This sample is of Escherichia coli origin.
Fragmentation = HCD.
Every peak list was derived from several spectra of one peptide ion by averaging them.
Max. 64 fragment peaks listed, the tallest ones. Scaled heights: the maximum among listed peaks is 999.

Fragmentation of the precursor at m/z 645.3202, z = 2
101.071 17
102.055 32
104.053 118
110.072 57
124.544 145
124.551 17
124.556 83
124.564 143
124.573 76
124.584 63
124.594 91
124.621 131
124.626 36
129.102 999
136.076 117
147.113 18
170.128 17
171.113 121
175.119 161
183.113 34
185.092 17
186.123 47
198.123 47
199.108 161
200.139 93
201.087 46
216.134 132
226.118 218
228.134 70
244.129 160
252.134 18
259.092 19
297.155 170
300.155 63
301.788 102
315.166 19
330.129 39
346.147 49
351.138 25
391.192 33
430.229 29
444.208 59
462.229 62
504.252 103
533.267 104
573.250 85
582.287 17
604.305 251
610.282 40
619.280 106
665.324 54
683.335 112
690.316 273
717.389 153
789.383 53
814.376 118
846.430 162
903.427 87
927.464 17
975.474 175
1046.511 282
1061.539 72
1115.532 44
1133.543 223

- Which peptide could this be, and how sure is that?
  (+57.02)-VSAEEIAAASER
ID confidence: firm

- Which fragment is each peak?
  102.055 imm. E | 129.102 a1 | 175.119 y1 | 201.087 int AE | 216.134 a2 | 226.118 b2-H2O | 244.129 b2 | 259.092 int EE | 297.155 b3-H2O | 315.166 b3 | 330.129 int AEE | 391.192 y3 | 444.208 b4 | 462.229 y4 | 533.267 y5 | 573.250 b5 | 604.305 y6 | 717.389 y7 | 846.430 y8 | 975.474 y9 | 1046.511 y10 | 1133.543 y11

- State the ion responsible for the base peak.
  That's a1 at m/z 129.102, in other words the first residue (V), charge 1+, minus CO.

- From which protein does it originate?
  Histidinol dehydrogenase (hisD, P06988), residues 68 to 79.

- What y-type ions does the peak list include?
  y1, y3, y4, y5, y6, y7, y8, y9, y10 and y11.